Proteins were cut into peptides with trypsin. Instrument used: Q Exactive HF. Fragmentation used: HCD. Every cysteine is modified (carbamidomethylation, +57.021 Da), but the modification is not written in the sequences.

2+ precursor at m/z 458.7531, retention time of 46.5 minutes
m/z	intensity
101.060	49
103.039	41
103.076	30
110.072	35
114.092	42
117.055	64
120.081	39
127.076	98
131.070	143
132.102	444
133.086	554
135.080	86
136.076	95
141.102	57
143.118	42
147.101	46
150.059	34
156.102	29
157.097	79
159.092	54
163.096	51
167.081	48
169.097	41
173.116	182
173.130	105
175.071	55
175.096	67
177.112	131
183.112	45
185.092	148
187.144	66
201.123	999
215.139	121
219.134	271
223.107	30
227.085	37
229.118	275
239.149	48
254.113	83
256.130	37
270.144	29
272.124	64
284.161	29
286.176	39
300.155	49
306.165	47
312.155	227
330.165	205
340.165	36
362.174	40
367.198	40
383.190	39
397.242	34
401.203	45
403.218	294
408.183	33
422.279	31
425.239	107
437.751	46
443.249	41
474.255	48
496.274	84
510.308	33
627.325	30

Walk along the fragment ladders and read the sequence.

Precursor (2+) at m/z 458.7531: neutral mass 915.492 Da.

y ladder, starting at 19.018 for water plus a proton, read from the C-terminus:
y1 132.102: +113.084 = L/I
y2 219.134: +87.032 = S
y3 306.165: +87.031 = S
y4 403.218: +97.053 = P
y5 474.255: +71.037 = A
What remains between the final y ion and the whole peptide (MH+)? 442.24 = an open gap

The b ladder begins at 1.007 (a proton) and is read from the N-terminus:
b2 229.118: +228.111 = a gap that fits D + L/I, or E + V, or M + P (order open)
b3 330.165: +101.047 = T
b4 443.249: +113.084 = L/I

So far the sequence reads [228.111]TLAPSSL, with masses in place of the unread parts. Mass does not tell L from I, so L stands for either.

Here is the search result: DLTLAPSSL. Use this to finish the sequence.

The gap of 228.111 is DL, calculated 228.111.
The peptide's calculated mass is 915.491 Da.

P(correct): 99%
Fragment assignments: [(132.102, "y1"), (219.134, "y2"), (306.165, "y3"), (403.218, "y4"), (474.255, "y5"), (229.118, "b2"), (330.165, "b3"), (443.249, "b4"), (114.092, "y1-H2O"), (312.155, "b3-H2O"), (425.239, "b4-H2O"), (496.274, "b5-H2O"), (201.123, "a2"), (141.102, "int. AP-CO"), (157.097, "int. PS-CO"), (167.081, "int. PS-H2O"), (169.097, "int. AP"), (175.071, "int. SS"), (185.092, "int. PS"), (187.144, "int. LT-CO"), (215.139, "int. LT"), (254.113, "int. PSS-H2O"), (256.130, "int. APS"), (272.124, "int. PSS"), (286.176, "int. TLA")]